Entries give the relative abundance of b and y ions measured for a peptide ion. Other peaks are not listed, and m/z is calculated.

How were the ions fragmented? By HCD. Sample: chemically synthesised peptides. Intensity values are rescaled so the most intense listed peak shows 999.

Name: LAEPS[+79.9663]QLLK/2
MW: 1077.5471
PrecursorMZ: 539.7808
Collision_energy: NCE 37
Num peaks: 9
147.113 420 y1
185.128 999 b2
260.197 260 y2
314.171 90 b3
373.281 130 y3
383.199 190 y6++
501.340 110 y4
765.391 40 y6
965.470 40 y8

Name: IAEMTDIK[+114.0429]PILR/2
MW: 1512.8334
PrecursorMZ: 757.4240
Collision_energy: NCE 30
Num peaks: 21
175.119 180 y1
185.128 440 b2
288.203 80 y2
314.171 649 b3
427.285 90 y6++
445.212 50 b4
498.340 999 y4
535.322 110 y8++
600.842 190 y9++
661.286 170 b6
665.363 120 y10++
700.882 260 y11++
740.478 709 y5
774.370 50 b7
853.562 440 y6
968.589 719 y7
1016.508 90 b8
1069.636 899 y8
1200.677 400 y9
1329.719 180 y10
1400.757 80 y11

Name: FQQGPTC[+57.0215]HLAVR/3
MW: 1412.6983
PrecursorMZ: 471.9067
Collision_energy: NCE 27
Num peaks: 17
175.119 213 y1
274.187 98 y2
276.134 557 b2
298.187 49 y5++
345.224 246 y3
378.203 82 y6++
404.193 82 b3
428.727 65 y7++
458.309 197 y4
477.253 360 y8++
505.764 999 y9++
569.793 164 y10++
595.367 213 y5
755.398 131 y6
856.446 82 y7
953.499 82 y8
1010.520 49 y9

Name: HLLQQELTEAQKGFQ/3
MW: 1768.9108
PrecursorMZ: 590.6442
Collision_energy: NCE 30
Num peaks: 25
147.076 999 y1
240.134 90 y4++
246.650 80 b4++
251.150 280 b2
294.145 70 y2
310.679 190 b5++
364.234 170 b3
375.201 290 b6++
431.743 50 b7++
479.261 290 y4
482.267 200 b8++
492.293 390 b4
582.306 50 b10++
607.320 200 y5
620.352 420 b5
678.357 509 y6
738.894 90 b13++
749.394 829 b6
807.400 320 y7
812.428 140 b14++
862.478 250 b7
908.447 470 y8
963.526 70 b8
1021.531 80 y9
1092.568 50 b9

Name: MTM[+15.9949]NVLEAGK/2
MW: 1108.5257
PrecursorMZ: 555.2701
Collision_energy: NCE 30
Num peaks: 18
147.113 140 y1
204.134 370 y2
233.095 390 b2
275.171 579 y3
380.131 50 b3
404.214 450 y4
439.226 280 y8++
489.750 709 y9++
494.174 90 b4
517.298 959 y5
593.242 150 b5
616.366 300 y6
706.326 20 b6
730.409 999 y7
835.369 30 b7
877.445 979 y8
906.406 20 b8
978.492 549 y9